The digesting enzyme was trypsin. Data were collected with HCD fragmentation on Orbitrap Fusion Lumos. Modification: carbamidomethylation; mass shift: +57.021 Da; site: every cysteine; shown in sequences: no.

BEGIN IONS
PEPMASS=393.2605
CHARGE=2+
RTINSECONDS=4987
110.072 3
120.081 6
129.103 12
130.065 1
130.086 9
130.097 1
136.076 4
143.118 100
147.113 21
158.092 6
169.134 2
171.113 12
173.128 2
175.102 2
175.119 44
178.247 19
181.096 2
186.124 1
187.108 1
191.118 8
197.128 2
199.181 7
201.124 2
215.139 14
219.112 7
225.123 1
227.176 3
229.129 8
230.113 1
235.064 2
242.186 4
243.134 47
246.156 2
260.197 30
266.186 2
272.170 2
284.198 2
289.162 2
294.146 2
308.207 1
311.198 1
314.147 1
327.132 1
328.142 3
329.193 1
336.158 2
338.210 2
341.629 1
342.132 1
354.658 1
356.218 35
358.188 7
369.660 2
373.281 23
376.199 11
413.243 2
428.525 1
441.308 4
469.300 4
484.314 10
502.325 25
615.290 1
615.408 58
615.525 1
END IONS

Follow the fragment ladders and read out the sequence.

Precursor neutral mass is 784.506 Da (m/z 393.2605, charge state 2+).

y series, reading in from the C-terminus, initial value water plus a proton (19.018):
y1 147.113: +128.095 = K
y2 260.197: +113.084 = L/I
y3 373.281: +113.084 = L/I
y4 502.325: +129.044 = E
y5 615.408: +113.083 = L/I
End of the y ladder to MH+: 170.11 = a gap, perhaps A + V, or G + L/I

The b series is read from the N-terminus and starts from a proton (1.007):
b2 171.113: +170.106 = a gap, perhaps A + V, or G + L/I
b3 284.198: +113.085 = L/I
b4 413.243: +129.045 = E
Subtracting water and the last b ion from MH+: 354.26 = residues not identified by this step

What the steps support is {170.106}LELLK; they leave the rest open. Mass does not tell L from I, so L stands for either.

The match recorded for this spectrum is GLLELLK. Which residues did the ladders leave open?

170.106: GL, 170.106 by calculation
Total: 784.506 Da calculated, 784.506 Da from the precursor.

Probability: 99%
What each peak is:
mz,ion
129.103,y1-18
130.086,y1-17
143.118,a2
147.113,y1
171.113,b2
199.181,LL-28 internal
215.139,LE-28 internal
225.123,LE-18 internal
227.176,LL internal
242.186,y2-18
243.134,LE internal
260.197,y2
266.186,b3-18
284.198,b3
308.207,y5^2+
338.210,LLE-18 internal
356.218,LLE internal
373.281,y3
413.243,b4
469.300,LLEL internal
484.314,y4-18
502.325,y4
615.408,y5